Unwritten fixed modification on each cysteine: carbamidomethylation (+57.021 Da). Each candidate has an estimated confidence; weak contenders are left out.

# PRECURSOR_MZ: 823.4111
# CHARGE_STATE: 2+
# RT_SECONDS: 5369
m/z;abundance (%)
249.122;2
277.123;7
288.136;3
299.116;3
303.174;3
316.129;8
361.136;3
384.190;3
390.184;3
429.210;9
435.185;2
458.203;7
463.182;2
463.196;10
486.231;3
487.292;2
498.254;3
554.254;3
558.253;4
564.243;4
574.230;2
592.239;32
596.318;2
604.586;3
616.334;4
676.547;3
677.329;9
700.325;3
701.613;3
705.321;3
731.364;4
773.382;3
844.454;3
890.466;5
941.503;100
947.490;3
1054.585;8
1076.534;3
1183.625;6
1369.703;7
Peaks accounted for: y2 +QR 303.174, y4 +AL 487.292, y5 +E 616.334, y6 +D 731.364, y7 +L 844.454, y8 +P 941.503, y9 +L 1054.585, y10 +E 1183.625, y11 +W 1369.703, b2 +FE 277.123, b3 +W 463.196, b4 +E 592.239, b5 +L 705.321, b4-H2O 574.230, a2 249.122, a4 564.243, a5 677.329, int. EW 316.129, int. WEL 429.210, int. EWEL 558.253
Ranking:
1. FEWELPLDEALQR (near certain, 99%)
Elemental formula: C76H112N18O23; Matched intensity: 78%; Cleavages seen: 9 of 12; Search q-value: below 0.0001; Source protein: Extended synaptotagmin-1 (ESYT1, A0AAF6DMB5); Residues: 1053-1065

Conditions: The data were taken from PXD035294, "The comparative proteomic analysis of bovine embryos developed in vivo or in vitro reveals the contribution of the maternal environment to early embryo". organism=Bos taurus. The study compares the proteome of bovine embryos developed in vivo (recovered from superovulated, inseminated donors) with embryos produced in vitro, to assess the maternal contribution to early development. Pools of 4 grade-1 embryos at five stages (4-6 cell, 8-12 cell, morula, compact morula, blastocyst) were analysed by label-free quantitative nanoLC-MS/MS, with 3-4 pools per origin and stage. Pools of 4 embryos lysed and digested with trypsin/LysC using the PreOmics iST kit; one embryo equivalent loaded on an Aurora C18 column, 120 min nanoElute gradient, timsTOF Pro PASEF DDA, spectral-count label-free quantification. Conditions of this sample: material: pool of 4 embryos; time: 4-6 cell stage. Digestion protease: trypsin. Spectrometer: timsTOF.